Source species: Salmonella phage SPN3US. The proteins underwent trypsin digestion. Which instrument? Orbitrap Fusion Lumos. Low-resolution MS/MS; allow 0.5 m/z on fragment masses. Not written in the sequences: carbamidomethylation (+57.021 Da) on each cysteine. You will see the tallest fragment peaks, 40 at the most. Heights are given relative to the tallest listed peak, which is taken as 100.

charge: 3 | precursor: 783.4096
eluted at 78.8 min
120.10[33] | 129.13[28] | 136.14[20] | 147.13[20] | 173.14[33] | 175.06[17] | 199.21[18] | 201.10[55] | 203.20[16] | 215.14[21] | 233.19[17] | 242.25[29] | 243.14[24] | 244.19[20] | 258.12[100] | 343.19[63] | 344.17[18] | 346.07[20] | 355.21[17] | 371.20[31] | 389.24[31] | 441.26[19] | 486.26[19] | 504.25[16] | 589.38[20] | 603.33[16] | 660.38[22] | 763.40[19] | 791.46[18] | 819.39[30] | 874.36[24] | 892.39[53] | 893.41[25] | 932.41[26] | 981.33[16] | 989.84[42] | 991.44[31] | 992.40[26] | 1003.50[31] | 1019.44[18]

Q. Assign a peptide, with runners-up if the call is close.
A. AEGLPYKDQNQLVTMASIIEK
Estimated confidence: 99%

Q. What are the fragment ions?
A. y1+ (147.13), y3+ (389.24), y5+ (589.38), y6+ (660.38), y7+ (791.46), y8+ (892.39), y9+ (991.44), y17++ (989.84), b2+ (201.10), b3+ (258.12), b4+ (371.20), b8+ (874.36), y1-H2O+ (129.13), a2+ (173.14), a4+ (343.19), a6+ (603.33), Y immonium (136.14), y8+ isotope (893.41)

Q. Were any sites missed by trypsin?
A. Yes, 1; the enzyme did not cut after K7.

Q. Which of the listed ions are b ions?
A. b2, b3, b4 and b8.